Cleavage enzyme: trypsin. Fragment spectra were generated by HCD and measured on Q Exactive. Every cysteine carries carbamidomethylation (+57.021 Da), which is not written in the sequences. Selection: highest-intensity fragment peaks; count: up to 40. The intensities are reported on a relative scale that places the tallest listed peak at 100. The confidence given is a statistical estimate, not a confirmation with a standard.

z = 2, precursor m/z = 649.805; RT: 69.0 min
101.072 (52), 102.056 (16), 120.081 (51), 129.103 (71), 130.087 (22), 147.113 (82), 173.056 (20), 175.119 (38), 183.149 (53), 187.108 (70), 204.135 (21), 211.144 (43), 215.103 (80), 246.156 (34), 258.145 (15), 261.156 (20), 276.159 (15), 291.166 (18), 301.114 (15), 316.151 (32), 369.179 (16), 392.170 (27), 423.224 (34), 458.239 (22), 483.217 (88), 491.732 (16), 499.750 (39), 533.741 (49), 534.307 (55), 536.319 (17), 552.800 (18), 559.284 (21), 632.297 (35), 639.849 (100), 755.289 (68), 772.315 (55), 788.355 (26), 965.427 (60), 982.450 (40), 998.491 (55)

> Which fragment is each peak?
m/z 175.12: y1
m/z 246.16: y2
m/z 458.24: y4
m/z 559.28: y5
m/z 788.36: y7
m/z 998.49: y9
m/z 499.75: y9++
m/z 173.06: b2
m/z 301.11: b3
m/z 101.07: imm. Q

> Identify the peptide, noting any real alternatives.
GDQPLNDTPDAR
ID confidence: 99%

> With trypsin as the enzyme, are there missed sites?
No.